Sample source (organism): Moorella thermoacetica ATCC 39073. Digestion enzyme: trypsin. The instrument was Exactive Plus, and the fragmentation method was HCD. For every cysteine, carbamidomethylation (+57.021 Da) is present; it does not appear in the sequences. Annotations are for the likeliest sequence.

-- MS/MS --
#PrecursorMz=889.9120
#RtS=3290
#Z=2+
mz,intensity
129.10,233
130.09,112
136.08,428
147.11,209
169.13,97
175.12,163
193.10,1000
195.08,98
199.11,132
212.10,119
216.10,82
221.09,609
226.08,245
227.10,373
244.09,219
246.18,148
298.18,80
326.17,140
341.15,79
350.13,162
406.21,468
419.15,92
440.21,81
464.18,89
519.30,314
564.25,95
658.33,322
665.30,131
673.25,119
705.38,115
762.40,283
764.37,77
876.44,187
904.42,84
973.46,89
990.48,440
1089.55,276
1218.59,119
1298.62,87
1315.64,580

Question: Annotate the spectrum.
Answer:
- y1 +K, 147.11
- y2 +V, 246.18
- y3 +C, 406.21
- y4 +L, 519.30
- y5 +W, 705.38
- y6 +G, 762.40
- y7 +N, 876.44
- y8 +N, 990.48
- y9 +V, 1089.55
- y10 +E, 1218.59
- y11 +P, 1315.64
- y11^2+, 658.33
- b2 +GY, 221.09
- b3 +E, 350.13
- b4 +N, 464.18
- y1-H2O, 129.10
- y1-NH3, 130.09
- y8-NH3, 973.46
- y11-NH3, 1298.62
- b6-NH3, 673.25
- a2, 193.10
- PE-CO internal, 199.11
- NP internal, 212.10
- EN-CO internal, 216.10
- EN-H2O internal, 226.08
- PE internal, 227.10
- EN internal, 244.09
- PEV internal, 326.17
- ENP internal, 341.15
- NPEV internal, 440.21
- imm(Y), 136.08

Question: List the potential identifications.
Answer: GYENPEVNNGWLCVK
Assignment confidence: very high

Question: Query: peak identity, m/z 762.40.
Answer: At m/z 762.40: y6, corresponding to the last 6 residues (GWLCVK), charge 1+.

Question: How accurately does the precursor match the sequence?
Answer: Error in ppm: 0.0 (calculated m/z 889.9120).

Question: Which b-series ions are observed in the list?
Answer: b2, b3 and b4.